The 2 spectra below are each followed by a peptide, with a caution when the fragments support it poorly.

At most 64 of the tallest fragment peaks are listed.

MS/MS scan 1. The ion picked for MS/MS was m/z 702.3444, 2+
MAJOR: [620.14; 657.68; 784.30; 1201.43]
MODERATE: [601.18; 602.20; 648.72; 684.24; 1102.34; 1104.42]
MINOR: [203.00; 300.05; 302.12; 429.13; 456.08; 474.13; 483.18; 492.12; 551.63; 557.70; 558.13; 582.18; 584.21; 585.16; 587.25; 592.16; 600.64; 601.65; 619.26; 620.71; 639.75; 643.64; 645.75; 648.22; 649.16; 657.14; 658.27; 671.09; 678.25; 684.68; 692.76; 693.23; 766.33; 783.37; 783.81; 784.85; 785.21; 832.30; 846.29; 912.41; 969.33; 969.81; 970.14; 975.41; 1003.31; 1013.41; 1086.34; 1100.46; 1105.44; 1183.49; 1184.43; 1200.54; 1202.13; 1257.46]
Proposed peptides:
* GMLVKQSNVEDSP, 55%
* another sequence or form, 45%
Labelled peaks: 203.00 (y2), 300.05 (y3-H2O), 601.18 (b11++), 657.14 (b6), 693.23 (precursor-H2O++), 1102.34 (y10), 1183.49 (b11-H2O), 1201.43 (b11)

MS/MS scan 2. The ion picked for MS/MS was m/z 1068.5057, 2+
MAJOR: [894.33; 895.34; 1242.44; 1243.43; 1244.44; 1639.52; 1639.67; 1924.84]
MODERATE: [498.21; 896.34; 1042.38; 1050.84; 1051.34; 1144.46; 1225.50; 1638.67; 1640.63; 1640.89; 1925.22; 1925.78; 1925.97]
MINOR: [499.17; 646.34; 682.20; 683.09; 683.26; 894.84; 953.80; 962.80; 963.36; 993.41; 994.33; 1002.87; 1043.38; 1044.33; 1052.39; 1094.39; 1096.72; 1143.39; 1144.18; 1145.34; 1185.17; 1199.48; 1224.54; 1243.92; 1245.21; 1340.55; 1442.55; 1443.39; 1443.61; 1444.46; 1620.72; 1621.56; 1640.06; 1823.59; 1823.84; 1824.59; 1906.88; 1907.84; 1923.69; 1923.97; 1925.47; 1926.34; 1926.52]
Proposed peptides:
* HYTNPSQDVTVPCPVPSTPP, 90%
Elemental formula: C94H142N24O31S
Order taken from the database: H1-V9, P12-C13, P14-V15, P16-T18
Labelled peaks: 498.21 (y5), 682.20 (b6-H2O), 683.09 (b6-NH3), 894.33 (y9), 993.41 (y10), 1042.38 (b9), 1043.38 (b9 isotope), 1094.39 (y11), 1143.39 (b10), 1224.54 (b11-H2O), 1225.50 (b11-NH3), 1242.44 (b11), 1442.55 (b13), 1621.56 (b15-NH3), 1638.67 (b15), 1906.88 (b18-NH3), 1923.69 (b18)

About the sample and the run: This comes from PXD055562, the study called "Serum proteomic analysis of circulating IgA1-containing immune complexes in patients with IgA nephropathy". The sample material stems from Homo sapiens. Proteolysis was carried out with trypsin. Mass spectrometer: LTQ Orbitrap Velos. Fragmentation method: CID. Low-resolution MS/MS; allow 0.5 m/z on fragment masses.